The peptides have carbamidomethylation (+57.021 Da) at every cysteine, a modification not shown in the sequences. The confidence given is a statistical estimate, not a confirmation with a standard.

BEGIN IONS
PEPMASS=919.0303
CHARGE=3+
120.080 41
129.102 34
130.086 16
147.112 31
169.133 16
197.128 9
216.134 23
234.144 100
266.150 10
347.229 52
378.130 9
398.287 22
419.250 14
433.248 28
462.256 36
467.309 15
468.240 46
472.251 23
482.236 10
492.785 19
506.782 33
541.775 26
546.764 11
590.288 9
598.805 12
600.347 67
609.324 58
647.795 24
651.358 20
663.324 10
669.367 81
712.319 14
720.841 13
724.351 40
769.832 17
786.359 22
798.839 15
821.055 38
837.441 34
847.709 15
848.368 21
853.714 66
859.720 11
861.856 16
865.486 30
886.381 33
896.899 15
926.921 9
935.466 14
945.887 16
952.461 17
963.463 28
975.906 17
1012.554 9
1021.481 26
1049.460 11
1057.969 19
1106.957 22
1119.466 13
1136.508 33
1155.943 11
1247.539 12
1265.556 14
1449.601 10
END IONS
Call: SDLRKS[Phospho]PVFS[Phospho]DEDS[Phospho]DLDFDISK, 0.98
Modified residues: phosphorylation on S6, phosphorylation on S10 and phosphorylation on S14; Formula: C108H170N27O51P3; Precursor error: -2.2 ppm; Bond coverage: 12 of 21
Identified fragments:
- immonium F, 120.080
- y1-H2O, 129.102
- y1-NH3, 130.086
- y1, 147.112
- int PV-CO, 169.133
- int PV, 197.128
- y2-H2O, 216.134
- y2, 234.144
- y3, 347.229
- int DFD, 378.130
- int LRK, 398.287
- b8-H3PO4^2+, 433.248
- y4, 462.256
- b4, 472.251
- b8^2+, 482.236
- b9-H3PO4^2+, 506.782
- b9-H2O^2+, 546.764
- b5, 600.347
- y5, 609.324
- b11-H3PO4^2+, 647.795
- b6-H3PO4, 669.367
- b12-H3PO4^2+, 712.319
- y6, 724.351
- b13-H3PO4^2+, 769.832
- y7, 837.441
- b8-H3PO4, 865.486
- p-H3PO4^3+, 886.381
- a8, 935.466
- y16-H3PO4^2+, 945.887
- y8, 952.461
- b8, 963.463
- b9-H3PO4, 1012.554
- y9-H3PO4, 1021.481
- y9, 1119.466
- y10-H3PO4, 1136.508
- b19-H3PO4^2+, 1155.943
- y11-H3PO4, 1265.556

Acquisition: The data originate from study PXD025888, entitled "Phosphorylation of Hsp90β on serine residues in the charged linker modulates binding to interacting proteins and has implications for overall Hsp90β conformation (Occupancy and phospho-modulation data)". The specimen is from Homo sapiens. Measured on Orbitrap Fusion.